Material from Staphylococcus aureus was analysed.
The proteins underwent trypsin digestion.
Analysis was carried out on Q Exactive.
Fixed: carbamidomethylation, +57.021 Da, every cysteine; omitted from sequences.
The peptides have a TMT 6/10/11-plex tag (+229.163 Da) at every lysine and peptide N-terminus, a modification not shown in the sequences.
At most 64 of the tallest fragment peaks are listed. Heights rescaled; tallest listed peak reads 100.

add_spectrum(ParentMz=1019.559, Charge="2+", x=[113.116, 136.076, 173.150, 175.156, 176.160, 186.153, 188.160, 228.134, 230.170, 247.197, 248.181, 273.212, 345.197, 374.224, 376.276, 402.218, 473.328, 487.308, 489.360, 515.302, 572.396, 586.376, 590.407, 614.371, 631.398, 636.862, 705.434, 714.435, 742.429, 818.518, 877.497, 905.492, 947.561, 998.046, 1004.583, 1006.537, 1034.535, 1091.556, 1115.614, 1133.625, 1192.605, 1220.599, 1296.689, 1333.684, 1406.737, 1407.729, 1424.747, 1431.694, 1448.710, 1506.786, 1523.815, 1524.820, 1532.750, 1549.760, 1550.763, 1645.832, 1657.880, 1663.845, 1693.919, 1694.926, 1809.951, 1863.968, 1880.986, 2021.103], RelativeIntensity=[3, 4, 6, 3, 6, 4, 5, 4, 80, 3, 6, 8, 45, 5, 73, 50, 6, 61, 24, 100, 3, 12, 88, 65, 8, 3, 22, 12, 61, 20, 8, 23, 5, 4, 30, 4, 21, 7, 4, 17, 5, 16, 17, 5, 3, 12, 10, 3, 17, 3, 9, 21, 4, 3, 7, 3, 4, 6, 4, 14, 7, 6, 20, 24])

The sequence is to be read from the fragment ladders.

With a charge of 2+, the precursor at m/z 1019.559 amounts to 2037.103 Da as a neutral molecule.

Here is the y series, read from the C-terminus and starting from water plus a proton (19.018):
y1 376.276: +357.258 = K(+229.16)
y2 489.360: +113.084 = L/I
y3 590.407: +101.047 = T
y4 705.434: +115.027 = D
y5 818.518: +113.084 = L/I
y6 947.561: +129.043 = E
y7 1004.583: +57.022 = G
y8 1133.625: +129.042 = E
y9 1296.689: +163.064 = Y
y10 1424.747: +128.058 = Q
y11 1523.815: +99.068 = V
y13 1693.919: +170.104 = a gap, perhaps A + V, or G + L/I
From the last y ion to the intact peptide (MH+): 344.19 = D with the terminal +229.16

Starting from a proton (1.007), the b series reads from the N-terminus:
b1 345.197: +344.190 = D with the terminal +229.16
b2 402.218: +57.021 = G
b3 515.302: +113.084 = L/I
b4 614.371: +99.069 = V
b5 742.429: +128.058 = Q
b6 905.492: +163.063 = Y
b7 1034.535: +129.043 = E
b8 1091.556: +57.021 = G
b9 1220.599: +129.043 = E
b10 1333.684: +113.085 = L/I
b11 1448.710: +115.026 = D
b12 1549.760: +101.050 = T
Mass difference, last b ion to MH+ minus H2O: 470.34 = a gap, perhaps K(+229.16) + L/I

The spectrum is assigned to DGIVQYEGELDTLK, calculated mass 2037.104 Da. Note that the steps do not separate L from I.

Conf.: 99%
Labelled peaks:
515.302 b3
590.407 y3
230.170 tag ion
376.276 y1
614.371 b4
487.308 a3
742.429 b5
402.218 b2
345.197 b1
1004.583 y7
489.360 y2
905.492 b6
705.434 y4
1034.535 b7
818.518 y5
1133.625 y8
1448.710 b11
1296.689 y9
1220.599 b9
586.376 a4
714.435 a5
1407.729 y10-NH3
1424.747 y10
1523.815 y11
877.497 a6
1091.556 b8
947.561 y6
374.224 a2
1333.684 b10
1192.605 a9
1115.614 y8-H2O
1006.537 a7
136.076 immonium Y
1693.919 y13
228.134 int VQ
1506.786 y11-NH3
1406.737 y10-H2O
572.396 y3-H2O
1549.760 b12
1431.694 b11-NH3